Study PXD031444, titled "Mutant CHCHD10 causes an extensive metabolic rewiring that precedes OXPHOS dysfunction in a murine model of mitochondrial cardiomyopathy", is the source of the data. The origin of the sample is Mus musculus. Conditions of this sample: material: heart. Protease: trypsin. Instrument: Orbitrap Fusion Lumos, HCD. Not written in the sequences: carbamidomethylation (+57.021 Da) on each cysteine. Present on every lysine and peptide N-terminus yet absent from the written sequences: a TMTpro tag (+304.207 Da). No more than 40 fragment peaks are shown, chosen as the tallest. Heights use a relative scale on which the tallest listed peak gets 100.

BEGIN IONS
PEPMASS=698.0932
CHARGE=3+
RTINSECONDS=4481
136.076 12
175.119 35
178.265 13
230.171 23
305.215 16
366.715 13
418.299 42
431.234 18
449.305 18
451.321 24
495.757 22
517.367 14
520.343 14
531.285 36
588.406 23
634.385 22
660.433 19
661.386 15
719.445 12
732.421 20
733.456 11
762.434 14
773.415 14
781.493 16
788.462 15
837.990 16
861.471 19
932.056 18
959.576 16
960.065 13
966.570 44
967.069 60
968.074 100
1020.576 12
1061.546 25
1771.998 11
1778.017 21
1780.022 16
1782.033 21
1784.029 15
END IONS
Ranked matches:
#1 LVEQLKLEAGVER - 90%
Formula: C81[13C]14H164N20[15N]4O27
Calculated mass: 2091.2549 Da
Mass error: +1.4 ppm
Share of listed intensity explained: 27%
Bond coverage: 5 of 12
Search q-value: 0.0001
From protein: Guanine nucleotide-binding protein G(I)/G(S)/G(O) subunit gamma-10 (Gng10, Q9CXP8)
Residues: 13-25
Annotation:
  418.299 b1
  531.285 y5
  175.119 y1
  660.433 b6++
  781.493 b8++
  959.576 b12++
  305.215 tag ion
  837.990 y12++
  788.462 y11++
  517.367 b2
  773.415 y7